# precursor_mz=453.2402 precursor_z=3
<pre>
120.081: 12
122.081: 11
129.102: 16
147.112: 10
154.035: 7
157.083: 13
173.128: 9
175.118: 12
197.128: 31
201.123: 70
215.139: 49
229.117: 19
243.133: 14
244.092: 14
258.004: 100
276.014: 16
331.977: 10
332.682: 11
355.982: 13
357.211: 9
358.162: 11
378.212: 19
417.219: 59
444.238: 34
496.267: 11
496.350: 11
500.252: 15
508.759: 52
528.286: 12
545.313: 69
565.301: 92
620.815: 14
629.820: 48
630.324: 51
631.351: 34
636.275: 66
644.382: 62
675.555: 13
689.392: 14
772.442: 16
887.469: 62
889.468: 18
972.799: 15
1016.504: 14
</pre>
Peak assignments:
* 175.118 = y1
* 201.123 = a2
* 215.139 = internal EL-CO
* 229.117 = b2
* 243.133 = internal EL
* 244.092 = internal DQ
* 358.162 = internal LED
* 378.212 = y6-NH3^2
* 417.219 = y3
* 444.238 = y7^2
* 508.759 = y8^2
* 528.286 = y4-NH3
* 545.313 = y4
* 565.301 = y9^2
* 620.815 = y10-H2O^2
* 629.820 = y10^2
* 630.324 = y10^2+i
* 644.382 = y5
* 772.442 = y6
* 887.469 = y7
* 1016.504 = y8
Possible identities:
* VELEDQVKNQR [very high, 99%]
Molecular formula: C56H96N18O21; Monoisotopic mass: 1356.6997 Da; Cleavages seen: 9 of 10; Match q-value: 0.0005; Species: Spironucleus salmonicida

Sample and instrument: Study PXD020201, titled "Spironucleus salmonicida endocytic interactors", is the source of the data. Sample source (organism): Spironucleus salmonicida. Recorded for this sample: extract: native anti-HA co-immunoprecipitation eluate. Digestion: trypsin. Source instrument: Orbitrap Fusion Lumos.